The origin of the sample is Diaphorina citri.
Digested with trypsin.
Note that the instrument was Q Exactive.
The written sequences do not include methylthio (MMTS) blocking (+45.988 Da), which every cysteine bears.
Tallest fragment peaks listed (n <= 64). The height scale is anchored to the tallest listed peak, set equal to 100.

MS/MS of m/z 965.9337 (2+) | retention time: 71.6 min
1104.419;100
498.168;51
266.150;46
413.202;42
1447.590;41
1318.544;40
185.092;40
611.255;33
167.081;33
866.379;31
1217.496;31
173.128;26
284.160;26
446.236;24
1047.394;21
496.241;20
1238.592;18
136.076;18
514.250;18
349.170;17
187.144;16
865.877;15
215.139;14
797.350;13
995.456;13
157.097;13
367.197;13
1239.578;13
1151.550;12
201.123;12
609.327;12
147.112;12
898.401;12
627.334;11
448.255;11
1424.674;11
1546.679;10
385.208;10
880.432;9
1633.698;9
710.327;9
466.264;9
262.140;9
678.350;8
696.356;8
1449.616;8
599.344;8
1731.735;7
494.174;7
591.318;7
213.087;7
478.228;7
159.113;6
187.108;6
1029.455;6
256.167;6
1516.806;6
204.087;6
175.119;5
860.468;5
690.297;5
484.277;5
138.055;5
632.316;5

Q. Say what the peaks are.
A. 1104.42 [y10], 498.17 [y4], 266.15 [internal-PSV-H2O], 413.20 [internal-PSVE], 1447.59 [y13], 1318.54 [y12], 185.09 [internal-PS], 611.26 [y5], 167.08 [internal-PS-H2O], 1217.50 [y11], 173.13 [a2], 284.16 [internal-PSV], 1047.39 [y9], 514.25 [internal-PSVET], 349.17 [y3], 187.14 [internal-TL-CO], 865.88 [y16^2+], 215.14 [internal-TL], 797.35 [y7], 157.10 [internal-PS-CO], 367.20 [b4-H2O], 201.12 [b2], 147.11 [y1], 898.40 [y8], 627.33 [internal-PSVETL], 1546.68 [y14], 385.21 [b4], 1633.70 [y15], 710.33 [y6], 466.26 [b5-H2O], 262.14 [y2], 696.36 [b7-H2O], 159.11 [internal-SV-CO], 187.11 [internal-SV], 484.28 [b5]

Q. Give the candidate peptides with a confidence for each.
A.
#1 SLPSVETLGCTSVICSDK (firm)

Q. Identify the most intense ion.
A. m/z 1104.419 is y10: the last 10 residues (GCTSVICSDK), charge 1+.